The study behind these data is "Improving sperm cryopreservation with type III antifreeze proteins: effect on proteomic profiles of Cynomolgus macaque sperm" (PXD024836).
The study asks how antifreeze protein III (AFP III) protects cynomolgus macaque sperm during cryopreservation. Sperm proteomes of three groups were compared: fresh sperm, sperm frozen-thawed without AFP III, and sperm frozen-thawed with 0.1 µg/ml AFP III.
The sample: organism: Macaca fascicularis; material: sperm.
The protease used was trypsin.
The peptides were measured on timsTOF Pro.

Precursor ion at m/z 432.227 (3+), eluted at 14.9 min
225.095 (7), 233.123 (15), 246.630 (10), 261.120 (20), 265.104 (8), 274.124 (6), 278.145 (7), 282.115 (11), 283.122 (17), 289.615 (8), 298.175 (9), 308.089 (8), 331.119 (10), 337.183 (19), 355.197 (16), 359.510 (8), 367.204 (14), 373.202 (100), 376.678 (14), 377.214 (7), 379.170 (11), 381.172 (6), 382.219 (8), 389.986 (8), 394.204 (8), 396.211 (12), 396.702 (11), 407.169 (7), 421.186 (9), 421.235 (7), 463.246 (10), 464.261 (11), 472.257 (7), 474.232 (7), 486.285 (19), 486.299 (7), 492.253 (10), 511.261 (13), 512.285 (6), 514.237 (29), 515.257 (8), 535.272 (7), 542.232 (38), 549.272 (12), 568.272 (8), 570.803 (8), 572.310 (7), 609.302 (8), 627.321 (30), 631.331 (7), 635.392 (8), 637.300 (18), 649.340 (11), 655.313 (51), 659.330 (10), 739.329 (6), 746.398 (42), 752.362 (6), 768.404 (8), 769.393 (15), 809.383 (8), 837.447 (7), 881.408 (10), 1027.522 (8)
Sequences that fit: {"GPISGHPYLPEK": 0.99}
Modifications: none
Elemental formula: C60H91N15O17
Matched intensity: 34%
Backbone bonds with an ion: 7 of 11
Neutral mass: 1293.659 Da
Residues the ladder does not order: G1-P2, G5-H6, P10-K12
Identified fragments:
m/z 298.175: internal-PIS
m/z 337.183: b4-18
m/z 355.197: b4
m/z 373.202: y3
m/z 379.170: internal-SGHP
m/z 394.204: b5-18
m/z 486.299: y4
m/z 492.253: internal-PISGH
m/z 511.261: internal-HPYL
m/z 549.272: b6
m/z 570.803: y10(2+)
m/z 631.331: y5-18
m/z 649.340: y5
m/z 746.398: y6
m/z 809.383: b8
m/z 1027.522: y9